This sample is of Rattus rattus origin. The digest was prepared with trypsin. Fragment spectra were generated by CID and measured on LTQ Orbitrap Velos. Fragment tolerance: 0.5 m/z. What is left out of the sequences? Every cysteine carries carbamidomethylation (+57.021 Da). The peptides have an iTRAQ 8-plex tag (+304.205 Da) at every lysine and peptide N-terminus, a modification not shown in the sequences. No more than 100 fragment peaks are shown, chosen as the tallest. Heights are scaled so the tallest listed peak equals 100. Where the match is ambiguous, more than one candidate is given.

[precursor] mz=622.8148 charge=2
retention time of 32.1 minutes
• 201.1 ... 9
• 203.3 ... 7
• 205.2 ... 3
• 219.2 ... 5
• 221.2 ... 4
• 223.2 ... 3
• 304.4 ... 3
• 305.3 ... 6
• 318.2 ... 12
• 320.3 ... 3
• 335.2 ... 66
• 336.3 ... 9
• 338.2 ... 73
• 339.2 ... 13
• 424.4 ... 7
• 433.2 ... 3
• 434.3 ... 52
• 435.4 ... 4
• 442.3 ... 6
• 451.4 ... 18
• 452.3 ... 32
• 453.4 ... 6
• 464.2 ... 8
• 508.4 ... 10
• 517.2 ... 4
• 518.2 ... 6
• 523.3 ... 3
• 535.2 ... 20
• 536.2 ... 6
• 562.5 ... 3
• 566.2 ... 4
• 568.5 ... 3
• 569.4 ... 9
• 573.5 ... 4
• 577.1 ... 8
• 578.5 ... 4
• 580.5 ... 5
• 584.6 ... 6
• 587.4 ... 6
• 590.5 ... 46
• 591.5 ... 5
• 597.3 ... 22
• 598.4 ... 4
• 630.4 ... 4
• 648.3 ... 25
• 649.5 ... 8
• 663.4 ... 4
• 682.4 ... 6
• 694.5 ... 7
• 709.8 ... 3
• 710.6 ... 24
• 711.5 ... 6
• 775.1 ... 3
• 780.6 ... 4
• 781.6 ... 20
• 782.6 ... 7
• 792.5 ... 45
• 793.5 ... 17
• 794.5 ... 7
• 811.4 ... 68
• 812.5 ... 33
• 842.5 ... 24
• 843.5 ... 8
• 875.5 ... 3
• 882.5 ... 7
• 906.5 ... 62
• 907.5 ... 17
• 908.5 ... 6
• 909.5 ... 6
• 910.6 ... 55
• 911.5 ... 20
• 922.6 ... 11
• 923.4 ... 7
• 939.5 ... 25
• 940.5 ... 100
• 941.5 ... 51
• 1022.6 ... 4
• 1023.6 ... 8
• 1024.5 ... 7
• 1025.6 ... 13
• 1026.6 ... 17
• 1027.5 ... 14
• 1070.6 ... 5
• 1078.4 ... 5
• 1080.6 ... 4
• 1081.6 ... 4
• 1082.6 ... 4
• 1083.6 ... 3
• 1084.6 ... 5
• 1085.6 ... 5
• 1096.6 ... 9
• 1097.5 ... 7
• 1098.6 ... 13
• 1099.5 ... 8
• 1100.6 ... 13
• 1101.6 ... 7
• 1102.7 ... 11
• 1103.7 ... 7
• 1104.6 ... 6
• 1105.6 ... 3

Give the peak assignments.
[(335.2, "y2"), (464.2, "y3"), (535.2, "y4"), (648.3, "y5"), (811.4, "y6"), (434.3, "b1"), (597.3, "b2"), (781.6, "b4"), (910.6, "b5"), (1070.6, "b6"), (318.2, "y2-NH3"), (517.2, "y4-H2O"), (630.4, "y5-H2O"), (569.4, "a2"), (682.4, "a3"), (882.5, "a5"), (435.4, "b1 13C"), (536.2, "y4 13C"), (598.4, "b2 13C"), (649.5, "y5 13C"), (782.6, "b4 13C"), (812.5, "y6 13C"), (911.5, "b5 13C")]

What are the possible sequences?
EYLAECR
Posterior probability: 0.99
Other contenders: n/a

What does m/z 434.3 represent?
m/z 434.3 is labelled b1, which refers to the first residue (E), charge 1+.